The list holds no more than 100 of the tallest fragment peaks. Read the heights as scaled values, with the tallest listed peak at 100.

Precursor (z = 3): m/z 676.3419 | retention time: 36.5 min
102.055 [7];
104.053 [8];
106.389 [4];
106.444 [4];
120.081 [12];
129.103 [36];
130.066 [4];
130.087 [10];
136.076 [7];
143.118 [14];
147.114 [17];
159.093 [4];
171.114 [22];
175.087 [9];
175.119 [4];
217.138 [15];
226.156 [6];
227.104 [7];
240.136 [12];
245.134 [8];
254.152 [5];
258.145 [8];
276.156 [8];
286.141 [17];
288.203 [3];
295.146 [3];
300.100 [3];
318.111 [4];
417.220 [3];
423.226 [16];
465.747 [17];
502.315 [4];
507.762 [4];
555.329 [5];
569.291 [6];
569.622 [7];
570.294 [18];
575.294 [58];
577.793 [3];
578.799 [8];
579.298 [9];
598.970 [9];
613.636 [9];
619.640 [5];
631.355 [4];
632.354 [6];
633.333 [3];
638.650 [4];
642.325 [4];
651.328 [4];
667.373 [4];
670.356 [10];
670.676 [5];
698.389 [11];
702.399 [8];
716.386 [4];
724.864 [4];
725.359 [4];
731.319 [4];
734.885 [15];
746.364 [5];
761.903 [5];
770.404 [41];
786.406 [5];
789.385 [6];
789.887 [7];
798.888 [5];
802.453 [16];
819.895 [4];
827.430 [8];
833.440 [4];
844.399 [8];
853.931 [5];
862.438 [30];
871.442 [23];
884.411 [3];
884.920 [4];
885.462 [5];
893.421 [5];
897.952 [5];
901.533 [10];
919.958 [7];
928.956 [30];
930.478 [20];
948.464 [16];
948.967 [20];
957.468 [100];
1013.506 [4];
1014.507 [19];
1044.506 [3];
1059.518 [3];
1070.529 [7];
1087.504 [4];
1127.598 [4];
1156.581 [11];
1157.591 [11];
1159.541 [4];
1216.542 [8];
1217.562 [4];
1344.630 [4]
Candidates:
#1 LGDW(+15.99)AERIGWEKFFEK (prob. 0.90)
Modified residues: oxidation on W4
Precursor error: +4.4 ppm
Explained intensity: 44%
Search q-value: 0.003
Observed mass: 2026.004 Da
Order taken from the database: E6-R7
Marked peaks:
y1	147.11
y2	276.16
y3	423.23
y4	570.29
y5	698.39
y6	827.43
y7	1013.51
y8	1070.53
y11²⁺	734.89
y12²⁺	770.40
y13²⁺	871.44
y14²⁺	928.96
y14³⁺	619.64
y15³⁺	638.65
b2	171.11
b3	286.14
b7	844.40
b9	1014.51
y1-H2O	129.10
y1-NH3	130.09
y2-NH3²⁺	130.07
y13-H2O²⁺	862.44
y14-H2O²⁺	919.96
y15-H2O²⁺	948.46
a2	143.12
a3	258.15
internal FF	295.15
internal DW(+15.99)	318.11
E immonium	102.06
F immonium	120.08
W immonium	159.09
y15-H2O²⁺ M+1	948.97

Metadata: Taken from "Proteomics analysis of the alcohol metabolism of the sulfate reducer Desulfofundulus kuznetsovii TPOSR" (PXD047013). Organism of origin: Desulfofundulus sp. TPOSR. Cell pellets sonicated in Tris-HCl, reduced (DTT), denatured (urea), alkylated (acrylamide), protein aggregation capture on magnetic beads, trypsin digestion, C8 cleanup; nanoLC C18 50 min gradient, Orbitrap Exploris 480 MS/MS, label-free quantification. Sample conditions: strain: TPOSR (DSM 110707); genome: GCF_011393055.1; material: cells; treatment: lactate (20 mM) as electron donor; time: mid-exponential phase. Proteolytic enzyme: trypsin. Fragmentation was carried out by HCD, with Orbitrap Exploris 480 as the instrument.